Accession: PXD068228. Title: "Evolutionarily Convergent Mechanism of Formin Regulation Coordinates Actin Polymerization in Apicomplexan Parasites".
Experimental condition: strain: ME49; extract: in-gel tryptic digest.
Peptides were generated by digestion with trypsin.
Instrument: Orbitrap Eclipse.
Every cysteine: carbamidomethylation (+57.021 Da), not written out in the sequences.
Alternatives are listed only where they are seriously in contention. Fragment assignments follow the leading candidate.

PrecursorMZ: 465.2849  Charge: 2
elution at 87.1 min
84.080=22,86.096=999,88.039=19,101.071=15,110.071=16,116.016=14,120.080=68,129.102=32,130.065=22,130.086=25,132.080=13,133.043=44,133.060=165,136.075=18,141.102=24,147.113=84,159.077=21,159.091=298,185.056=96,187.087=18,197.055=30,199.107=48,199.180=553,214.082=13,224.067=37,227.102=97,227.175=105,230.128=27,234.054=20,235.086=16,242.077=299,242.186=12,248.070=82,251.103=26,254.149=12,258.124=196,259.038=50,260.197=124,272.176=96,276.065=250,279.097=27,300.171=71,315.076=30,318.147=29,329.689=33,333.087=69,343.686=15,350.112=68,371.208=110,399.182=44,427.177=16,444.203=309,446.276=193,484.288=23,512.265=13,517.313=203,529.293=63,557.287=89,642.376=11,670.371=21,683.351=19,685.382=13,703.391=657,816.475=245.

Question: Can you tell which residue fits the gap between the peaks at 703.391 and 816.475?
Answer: Difference 113.084, in line with leucine or isoleucine (L/I) (residue mass 113.084).

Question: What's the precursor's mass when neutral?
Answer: It is 928.555 Da, since (m/z − 1.00728) × 2 gives that value.

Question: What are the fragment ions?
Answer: 147.113 -> y1 +K | 260.197 -> y2 +I | 446.276 -> y3 +W | 517.313 -> y4 +A | 703.391 -> y5 +W | 816.475 -> y6 +L | 227.175 -> b2 +IL | 484.288 -> b4 +WA | 670.371 -> b5 +W | 129.102 -> y1-H2O | 130.086 -> y1-NH3 | 242.186 -> y2-H2O | 343.686 -> y5-NH3 2+ | 199.180 -> a2 | 642.376 -> a5 | 230.128 -> internal WA-CO | 258.124 -> internal WA | 272.176 -> internal LW-CO | 300.171 -> internal LW | 371.208 -> internal LWA | 444.203 -> internal WAW | 557.287 -> internal LWAW | 84.080 -> Imm-K-NH3 | 86.096 -> Imm-L/I | 159.091 -> Imm-W

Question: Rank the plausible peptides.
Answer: ILWAWIK
P(correct): 0.99